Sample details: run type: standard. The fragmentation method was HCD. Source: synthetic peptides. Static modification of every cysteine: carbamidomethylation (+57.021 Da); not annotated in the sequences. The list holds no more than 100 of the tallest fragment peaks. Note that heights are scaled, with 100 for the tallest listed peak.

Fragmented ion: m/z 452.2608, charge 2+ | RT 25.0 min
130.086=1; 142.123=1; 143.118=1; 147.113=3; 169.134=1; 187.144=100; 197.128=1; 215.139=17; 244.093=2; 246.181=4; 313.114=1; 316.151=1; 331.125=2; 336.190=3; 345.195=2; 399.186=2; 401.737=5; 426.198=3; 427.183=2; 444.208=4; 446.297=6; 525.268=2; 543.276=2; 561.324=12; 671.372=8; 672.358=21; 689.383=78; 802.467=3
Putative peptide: TIQDSIVK (prob. 99%)
Modified residues: none | Molecular formula: C39H70N10O14 | Theoretical neutral mass: 902.5073 Da | Mass error: -0.3 ppm | Explained intensity: 95% | Precursor neutral mass: 902.507 Da
Fragment ions: 147.113 [y1+]; 246.181 [y2+]; 446.297 [y4+]; 561.324 [y5+]; 689.383 [y6+]; 345.195 [y6++]; 802.467 [y7+]; 401.737 [y7++]; 215.139 [b2+]; 130.086 [y1-NH3+]; 671.372 [y6-H2O+]; 672.358 [y6-NH3+]; 336.190 [y6-H2O++]; 197.128 [b2-H2O+]; 187.144 [a2+]; 244.093 [QD internal]; 313.114 [QDS-H2O internal]; 316.151 [DSI internal]; 331.125 [QDS internal]; 444.208 [IQDS internal]